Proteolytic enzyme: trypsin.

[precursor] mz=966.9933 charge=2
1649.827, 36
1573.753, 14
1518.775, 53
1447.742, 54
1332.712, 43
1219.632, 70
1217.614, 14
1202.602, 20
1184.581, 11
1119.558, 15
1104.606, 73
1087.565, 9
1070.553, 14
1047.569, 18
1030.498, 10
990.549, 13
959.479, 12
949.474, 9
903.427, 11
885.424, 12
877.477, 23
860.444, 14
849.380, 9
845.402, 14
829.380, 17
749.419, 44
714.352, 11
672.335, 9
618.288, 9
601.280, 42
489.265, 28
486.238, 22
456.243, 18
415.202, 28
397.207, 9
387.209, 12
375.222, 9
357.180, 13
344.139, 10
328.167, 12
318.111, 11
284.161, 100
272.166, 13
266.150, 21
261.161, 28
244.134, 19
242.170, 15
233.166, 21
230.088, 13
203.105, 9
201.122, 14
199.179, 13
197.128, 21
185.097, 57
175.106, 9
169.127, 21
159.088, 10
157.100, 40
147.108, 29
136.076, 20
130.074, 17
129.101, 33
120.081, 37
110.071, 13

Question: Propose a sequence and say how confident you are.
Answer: SPVMADLN[+0.9840]GGLQFLNDLK (0.99)

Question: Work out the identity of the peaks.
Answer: 120.08 (imm. F); 129.10 (y1-H2O); 157.10 (a2); 197.13 (int. PV); 233.17 (int. FL-CO); 261.16 (int. FL); 266.15 (b3-H2O); 284.16 (b3); 318.11 (int. MAD); 328.17 (int. PVM); 375.22 (y3); 387.21 (a4); 415.20 (b4); 456.24 (int. LNDL); 486.24 (b5); 489.27 (y4); 714.35 (b7); 749.42 (y6); 829.38 (b8); 860.44 (y7-NH3); 877.48 (y7); 990.55 (y8); 1047.57 (y9); 1087.57 (y10-NH3); 1104.61 (y10); 1184.58 (b12); 1202.60 (y11-NH3); 1219.63 (y11); 1332.71 (y12); 1447.74 (y13); 1518.78 (y14); 1649.83 (y15)

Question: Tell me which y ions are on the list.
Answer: y3, y4, y6, y7, y8, y9, y10, y11, y12, y13, y14 and y15.

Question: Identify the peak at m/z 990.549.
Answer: m/z 990.549 is y8: the last 8 residues (LQFLNDLK), charge 1+.